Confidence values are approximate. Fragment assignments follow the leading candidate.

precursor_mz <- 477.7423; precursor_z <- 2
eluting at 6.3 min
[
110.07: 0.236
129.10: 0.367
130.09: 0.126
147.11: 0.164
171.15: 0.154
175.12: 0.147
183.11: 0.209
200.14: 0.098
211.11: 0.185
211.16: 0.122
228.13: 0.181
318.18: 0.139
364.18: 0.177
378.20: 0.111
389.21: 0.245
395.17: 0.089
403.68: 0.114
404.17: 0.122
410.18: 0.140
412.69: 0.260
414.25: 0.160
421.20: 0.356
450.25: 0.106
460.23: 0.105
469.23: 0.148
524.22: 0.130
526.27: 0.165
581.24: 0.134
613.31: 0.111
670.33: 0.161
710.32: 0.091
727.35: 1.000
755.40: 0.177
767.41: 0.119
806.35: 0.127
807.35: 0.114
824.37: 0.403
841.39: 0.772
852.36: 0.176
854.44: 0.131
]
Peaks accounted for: y1 at 147.11 | y3 at 318.18 | y4 at 389.21 | y5 at 526.27 | y6 at 613.31 | y7 at 670.33 | y8 at 727.35 | y8++ at 364.18 | y9 at 841.39 | y9++ at 421.20 | b2 at 228.13 | y1-H2O at 129.10 | y1-NH3 at 130.09 | y8-NH3 at 710.32 | y9-NH3 at 824.37 | y9-NH3++ at 412.69 | b2-NH3 at 211.11 | a2 at 200.14 | precursor-NH3++ at 469.23 | imm(H) at 110.07
Match: INGGSHAGNK
Chance of being right: 99%
Other contenders: nothing close
Mods: none; Chemical formula: C38H63N15O14; Precursor error: +2.3 ppm; Order taken from the database: G8-N9

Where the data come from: The specimen is from Homo sapiens. The sample: material: stimulated saliva; extract: LysC and trypsin digest; method: nano-LC C18 reversed phase, Q Exactive HF, top12 DDA HCD. Fragmentation by HCD.